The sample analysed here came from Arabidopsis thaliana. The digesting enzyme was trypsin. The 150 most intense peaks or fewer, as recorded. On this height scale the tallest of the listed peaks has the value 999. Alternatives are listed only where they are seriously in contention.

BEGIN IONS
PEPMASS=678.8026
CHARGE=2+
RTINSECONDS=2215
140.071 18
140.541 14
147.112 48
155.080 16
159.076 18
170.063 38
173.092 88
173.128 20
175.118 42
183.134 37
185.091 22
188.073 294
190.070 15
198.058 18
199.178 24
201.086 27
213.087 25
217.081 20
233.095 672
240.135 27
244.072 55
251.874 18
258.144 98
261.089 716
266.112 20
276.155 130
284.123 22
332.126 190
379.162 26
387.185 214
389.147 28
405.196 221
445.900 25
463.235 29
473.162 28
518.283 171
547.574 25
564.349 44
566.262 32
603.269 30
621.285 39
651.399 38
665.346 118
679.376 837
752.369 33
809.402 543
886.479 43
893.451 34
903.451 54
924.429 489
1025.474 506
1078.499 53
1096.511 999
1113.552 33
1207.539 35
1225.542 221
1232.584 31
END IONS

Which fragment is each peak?
147.112 is y1+, 155.080 is int(AT-H2O), 173.092 is int(AT), 201.086 is int(EA), 217.081 is int(TD), 233.095 is a2+, 258.144 is y2-H2O+, 261.089 is b2+, 276.155 is y2+, 332.126 is b3+, 387.185 is y3-H2O+, 405.196 is y3+, 518.283 is y4+, 665.346 is y5+, 809.402 is y7+, 924.429 is y8+, 1025.474 is y9+, 1078.499 is y10-H2O+, 1096.511 is y10+, 1207.539 is y11-H2O+, 1225.542 is y11+

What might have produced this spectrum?
  MEATDGSFIEEK | 0.99

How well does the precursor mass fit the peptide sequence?
Expected m/z 678.8030; deviation -0.6 ppm.

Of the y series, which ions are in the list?
y1, y2, y3, y4, y5, y7, y8, y9, y10 and y11.

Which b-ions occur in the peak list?
b2 and b3.